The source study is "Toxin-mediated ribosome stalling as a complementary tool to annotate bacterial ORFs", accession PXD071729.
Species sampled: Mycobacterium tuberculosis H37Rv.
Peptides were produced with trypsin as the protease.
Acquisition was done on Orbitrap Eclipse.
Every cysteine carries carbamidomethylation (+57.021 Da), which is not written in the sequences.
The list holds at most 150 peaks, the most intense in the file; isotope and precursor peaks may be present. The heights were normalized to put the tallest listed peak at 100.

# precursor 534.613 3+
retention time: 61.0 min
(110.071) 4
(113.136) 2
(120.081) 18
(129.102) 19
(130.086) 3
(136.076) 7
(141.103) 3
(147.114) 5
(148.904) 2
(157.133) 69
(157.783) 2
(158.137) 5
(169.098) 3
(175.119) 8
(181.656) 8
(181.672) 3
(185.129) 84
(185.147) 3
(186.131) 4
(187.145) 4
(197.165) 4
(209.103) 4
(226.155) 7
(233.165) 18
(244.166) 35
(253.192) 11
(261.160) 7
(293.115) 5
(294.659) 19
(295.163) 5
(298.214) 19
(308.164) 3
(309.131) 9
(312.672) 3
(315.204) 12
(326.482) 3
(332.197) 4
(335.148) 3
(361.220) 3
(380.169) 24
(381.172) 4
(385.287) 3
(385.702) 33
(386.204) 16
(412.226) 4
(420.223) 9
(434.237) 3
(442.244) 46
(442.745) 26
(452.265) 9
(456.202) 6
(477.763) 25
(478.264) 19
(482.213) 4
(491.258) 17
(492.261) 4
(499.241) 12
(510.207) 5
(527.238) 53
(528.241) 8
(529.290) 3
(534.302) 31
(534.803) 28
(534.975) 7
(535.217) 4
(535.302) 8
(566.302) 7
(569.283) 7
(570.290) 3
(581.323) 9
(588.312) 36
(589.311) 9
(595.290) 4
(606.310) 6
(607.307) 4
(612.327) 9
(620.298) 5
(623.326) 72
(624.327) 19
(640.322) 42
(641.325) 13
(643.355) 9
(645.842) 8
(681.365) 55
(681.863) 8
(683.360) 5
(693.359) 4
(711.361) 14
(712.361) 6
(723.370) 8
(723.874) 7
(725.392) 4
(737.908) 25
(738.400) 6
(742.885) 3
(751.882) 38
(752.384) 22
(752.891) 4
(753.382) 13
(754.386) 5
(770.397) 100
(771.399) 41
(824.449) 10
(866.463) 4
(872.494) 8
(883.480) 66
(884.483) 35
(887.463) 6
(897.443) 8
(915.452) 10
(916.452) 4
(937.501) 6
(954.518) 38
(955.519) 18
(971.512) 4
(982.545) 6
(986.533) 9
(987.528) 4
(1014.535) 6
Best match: VGCFRPPTVPAGTSR
Reliability: firm, 99%
Competing matches: n/a
PTMs: only the fixed ones
Chemical formula: C69H112N22O20S
Theoretical neutral mass: 1600.8144 Da
Matched intensity: 16%
Backbone bonds with an ion: 9 of 14
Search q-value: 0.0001
Species: Mycobacterium tuberculosis
Stretches of unproven order: F4-R5, P6-T8, G12-S14
Identified fragments:
120.081  Imm-F
129.102  a2
175.119  y1
294.659  y6 2+
295.163  y6 2+ iso1
420.223  y4
434.237  y9-H2O 2+
491.258  y5
492.261  y5 iso1
588.312  y6
589.311  y6 iso1
620.298  b5
643.355  y12 2+
723.370  y13 2+
723.874  y13 2+ iso1
742.885  y14-H2O 2+
751.882  y14 2+
752.384  y14 2+ iso1
752.891  y14 2+ iso2
887.463  a8
897.443  b8-H2O
915.452  b8
916.452  b8 iso1
Another precursor seems to contribute: IALFGNHAPK, 2+, precursor 534.30. Ions: y1 147.114, b2 185.129, y2 244.166, b3 298.214, y3 315.204, y4 452.265, y5 566.302, y6 623.326, y7 770.397, b8 824.449, y8 883.480, y9 954.518